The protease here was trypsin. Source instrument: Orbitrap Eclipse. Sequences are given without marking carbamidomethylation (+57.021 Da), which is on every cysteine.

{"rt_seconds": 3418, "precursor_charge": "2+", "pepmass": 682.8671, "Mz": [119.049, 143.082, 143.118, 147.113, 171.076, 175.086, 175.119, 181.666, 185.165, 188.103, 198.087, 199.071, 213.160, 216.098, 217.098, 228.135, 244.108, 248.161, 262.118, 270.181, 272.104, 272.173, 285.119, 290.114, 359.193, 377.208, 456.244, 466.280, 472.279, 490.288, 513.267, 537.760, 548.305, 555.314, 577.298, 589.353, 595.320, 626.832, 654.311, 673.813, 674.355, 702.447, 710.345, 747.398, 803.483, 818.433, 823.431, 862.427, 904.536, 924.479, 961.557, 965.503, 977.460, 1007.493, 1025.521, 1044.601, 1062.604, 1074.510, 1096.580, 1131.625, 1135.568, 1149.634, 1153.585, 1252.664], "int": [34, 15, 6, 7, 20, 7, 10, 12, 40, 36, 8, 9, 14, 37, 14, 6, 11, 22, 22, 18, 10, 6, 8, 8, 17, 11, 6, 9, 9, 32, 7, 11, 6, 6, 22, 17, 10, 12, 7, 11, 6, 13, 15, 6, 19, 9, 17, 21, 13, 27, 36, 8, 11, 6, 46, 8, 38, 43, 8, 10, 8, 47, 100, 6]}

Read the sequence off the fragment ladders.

Precursor record: m/z 682.8671 | charge 2+ | neutral mass 1363.720 Da.

Series: y; read from: C-terminus; start: water plus a proton (19.018):
y1 147.113: +128.095 = K
y2 248.161: +101.048 = T
y3 377.208: +129.047 = E
y4 490.288: +113.080 = L/I
y5 589.353: +99.065 = V
y6 702.447: +113.094 = L/I
y7 803.483: +101.036 = T
y8 904.536: +101.053 = T
y9 961.557: +57.021 = G
y10 1062.604: +101.047 = T
y11 1149.634: +87.030 = S
What remains between the final y ion and the whole peptide (MH+)? 215.09 = a gap (could be N + T, or Q + S, in either order)

The steps fix (215.09 Da)STGTTLVLETK, where a mass stands for residues that they leave open. Any L could be I.

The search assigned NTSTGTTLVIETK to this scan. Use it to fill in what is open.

215.09: NT, 215.091 by calculation
Total: 1363.719 Da calculated, 1363.720 Da from the precursor.

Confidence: almost certain, 99%
Identified fragments: y11 = 1149.634; y10 = 1062.604; b2 = 216.098; a2 = 188.103; y9 = 961.557; y4 = 490.288; y2 = 248.161; y7 = 803.483; y5 = 589.353; y3-H2O = 359.193; y8 = 904.536; y6 = 702.447; y3 = 377.208; y11-H2O = 1131.625; y4-H2O = 472.279; b2-NH3 = 199.071; y10-H2O = 1044.601; b2-H2O = 198.087; b3-H2O = 285.119; y1 = 147.113; precursor-NH3++ = 674.355
Probably co-isolated: LVGATTLDEYRK [z=2] - b2 = 213.160; b3 = 270.181; y3 = 466.280; y4 = 595.320; y5 = 710.345; y6 = 823.431; y7 = 924.479; y8 = 1025.521; y10 = 1153.585